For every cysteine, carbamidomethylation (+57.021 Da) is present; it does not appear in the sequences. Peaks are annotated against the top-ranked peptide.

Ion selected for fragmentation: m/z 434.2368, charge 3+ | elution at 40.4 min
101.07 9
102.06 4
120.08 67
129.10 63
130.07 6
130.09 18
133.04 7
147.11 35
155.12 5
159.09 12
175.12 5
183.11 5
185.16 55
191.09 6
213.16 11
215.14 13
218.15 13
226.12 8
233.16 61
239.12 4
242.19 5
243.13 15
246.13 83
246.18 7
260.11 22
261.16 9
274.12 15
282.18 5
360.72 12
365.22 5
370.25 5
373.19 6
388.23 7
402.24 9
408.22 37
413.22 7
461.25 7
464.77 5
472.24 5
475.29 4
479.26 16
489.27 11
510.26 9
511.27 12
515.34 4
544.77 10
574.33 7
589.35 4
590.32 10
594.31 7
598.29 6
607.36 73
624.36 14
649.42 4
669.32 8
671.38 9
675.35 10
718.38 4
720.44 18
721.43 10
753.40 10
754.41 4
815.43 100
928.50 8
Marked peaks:
* 147.11 = y1
* 218.15 = y2
* 475.29 = y4
* 590.32 = y5
* 718.38 = y6
* 815.43 = y7
* 408.22 = y7 2+
* 928.50 = y8
* 464.77 = y8 2+
* 544.77 = y9 2+
* 594.31 = y10 2+
* 213.16 = b2
* 373.19 = b3
* 129.10 = y1-H2O
* 130.09 = y1-NH3
* 185.16 = a2
* 598.29 = internal PQDKE
* 669.32 = internal PQDKEA
* 101.07 = imm. Q
* 102.06 = imm. E
* 133.04 = imm. C(cam)
Best candidate: IVCIPQDKEAK, probability 99%
Modified residues: only the fixed ones; Monoisotopic mass: 1299.6857 Da; Matched intensity: 40%; Cleavages seen: 9 of 10; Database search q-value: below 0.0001; Observed mass: 1299.689 Da; Order not fixed by the main ion series: K8-E9

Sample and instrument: Proteolytic enzyme: trypsin. The mass spectrometer used was Orbitrap Exploris 480, with HCD as the fragmentation method.